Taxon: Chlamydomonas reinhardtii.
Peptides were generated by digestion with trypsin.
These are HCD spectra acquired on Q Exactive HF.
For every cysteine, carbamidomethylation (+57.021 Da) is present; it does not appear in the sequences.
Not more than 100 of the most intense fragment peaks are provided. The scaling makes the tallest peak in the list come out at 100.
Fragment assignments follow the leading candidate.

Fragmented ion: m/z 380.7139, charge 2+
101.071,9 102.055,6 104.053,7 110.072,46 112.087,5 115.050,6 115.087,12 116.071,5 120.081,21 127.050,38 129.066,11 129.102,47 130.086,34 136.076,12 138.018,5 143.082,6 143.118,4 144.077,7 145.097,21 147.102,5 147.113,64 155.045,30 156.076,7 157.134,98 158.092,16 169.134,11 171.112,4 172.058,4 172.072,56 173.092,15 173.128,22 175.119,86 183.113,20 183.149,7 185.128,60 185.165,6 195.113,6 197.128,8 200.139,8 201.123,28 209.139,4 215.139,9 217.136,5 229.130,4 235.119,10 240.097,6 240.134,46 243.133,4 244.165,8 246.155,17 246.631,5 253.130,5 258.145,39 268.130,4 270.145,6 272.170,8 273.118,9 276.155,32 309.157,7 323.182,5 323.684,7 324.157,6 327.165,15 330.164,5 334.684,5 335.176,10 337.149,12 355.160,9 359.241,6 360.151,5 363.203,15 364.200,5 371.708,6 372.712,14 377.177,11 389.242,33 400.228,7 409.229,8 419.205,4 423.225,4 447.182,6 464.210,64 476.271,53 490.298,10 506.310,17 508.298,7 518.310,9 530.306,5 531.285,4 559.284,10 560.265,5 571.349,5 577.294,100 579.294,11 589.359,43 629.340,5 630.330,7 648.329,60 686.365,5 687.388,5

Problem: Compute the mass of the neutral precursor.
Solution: The value is 759.413 Da, the product of (m/z − 1.00728) and 2.

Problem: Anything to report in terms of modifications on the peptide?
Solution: No, there is none to report.

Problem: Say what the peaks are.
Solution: y1 at 147.113; y2 at 276.155; y3 at 389.242; y4 at 476.271; y5 at 589.359; b2 at 172.072; y1-H2O at 129.102; y1-NH3 at 130.086; y2-H2O at 258.145; y5-H2O at 571.349; y6-NH3 at 686.365; b2-NH3 at 155.045; b3-NH3 at 268.130; b4-NH3 at 355.160; a2 at 144.077; prec-H2O++ at 371.708; int(SLE) at 330.164; E immonium at 102.055

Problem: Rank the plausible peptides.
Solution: GNLSLEK - 0.98

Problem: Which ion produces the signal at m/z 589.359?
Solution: m/z: 589.359 | Ion: y5 | Description: the last 5 residues (LSLEK), charge 1+